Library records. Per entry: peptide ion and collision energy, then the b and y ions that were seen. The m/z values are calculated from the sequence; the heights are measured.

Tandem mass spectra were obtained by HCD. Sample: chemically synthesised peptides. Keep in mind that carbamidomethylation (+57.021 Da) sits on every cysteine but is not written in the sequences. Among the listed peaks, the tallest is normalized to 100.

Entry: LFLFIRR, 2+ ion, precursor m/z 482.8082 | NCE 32
[
175.119 100% "y1"
261.160 94% "b2"
296.190 11% "y4²⁺"
331.220 8% "y2"
352.732 49% "y5²⁺"
374.244 23% "b3"
426.266 76% "y6²⁺"
444.304 17% "y3"
521.312 7% "b4"
591.373 42% "y4"
634.396 2% "b5"
704.457 59% "y5"
790.497 36% "b6"
851.525 14% "y6"
]

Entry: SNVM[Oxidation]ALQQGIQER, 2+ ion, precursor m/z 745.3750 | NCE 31
[
175.119 15% "y1"
202.082 57% "b2"
301.151 34% "b3"
304.162 15% "y2"
432.220 34% "y3"
448.186 24% "b4"
519.223 26% "b5"
545.304 10% "y4"
595.303 11% "y10²⁺"
602.326 58% "y5"
632.307 17% "b6"
644.838 7% "y11²⁺"
730.384 56% "y6"
760.366 5% "b7"
858.443 100% "y7"
945.446 2% "b9"
971.527 61% "y8"
1042.564 84% "y9"
1058.530 2% "b10"
1189.599 33% "y10"
]

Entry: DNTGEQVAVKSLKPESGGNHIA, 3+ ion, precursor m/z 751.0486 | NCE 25
[
203.139 19% "y2"
230.077 59% "b2"
331.125 25% "b3"
340.198 10% "y3"
388.146 7% "b4"
441.209 51% "y9²⁺"
505.257 19% "y10²⁺"
517.189 16% "b5"
561.799 4% "y11²⁺"
568.284 4% "y6"
605.315 17% "y12²⁺"
645.247 10% "b6"
655.316 12% "y7"
669.362 34% "y13²⁺"
685.867 6% "b13²⁺"
718.896 23% "y14²⁺"
744.316 16% "b7"
754.415 68% "y15²⁺"
803.949 30% "y16²⁺"
815.353 6% "b8"
867.979 47% "y17²⁺"
881.411 100% "y9"
899.453 6% "b18²⁺"
914.421 12% "b9"
932.500 24% "y18²⁺"
956.474 71% "b19²⁺"
961.010 91% "y19²⁺"
1009.506 10% "y10"
1011.534 51% "y20²⁺"
1025.003 55% "b20²⁺"
1209.622 4% "y12"
1242.632 14% "b12"
1370.727 7% "b13"
]

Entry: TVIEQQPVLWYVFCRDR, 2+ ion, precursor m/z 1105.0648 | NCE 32
[
175.119 84% "y1"
201.123 52% "b2"
290.146 9% "y2"
314.207 23% "b3"
443.250 30% "b4"
571.309 17% "b5"
606.278 4% "y4"
699.367 22% "b6"
753.346 5% "y5"
755.885 57% "y11²⁺"
819.914 15% "y12²⁺"
852.414 6% "y6"
883.943 100% "y13²⁺"
895.488 6% "b8"
948.465 25% "y14²⁺"
1005.007 37% "y15²⁺"
1015.478 8% "y7"
1054.541 8% "y16²⁺"
1194.652 4% "b10"
1201.557 7% "y8"
1314.641 6% "y9"
1510.762 25% "y11"
1638.821 4% "y12"
]

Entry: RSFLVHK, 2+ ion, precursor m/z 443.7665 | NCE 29
[
147.113 27% "y1"
252.650 1% "b4²⁺"
284.172 25% "y2"
370.714 14% "b6²⁺"
383.240 3% "y3"
391.209 3% "b3"
504.293 19% "b4"
603.361 100% "b5"
730.425 1% "y6"
740.420 35% "b6"
]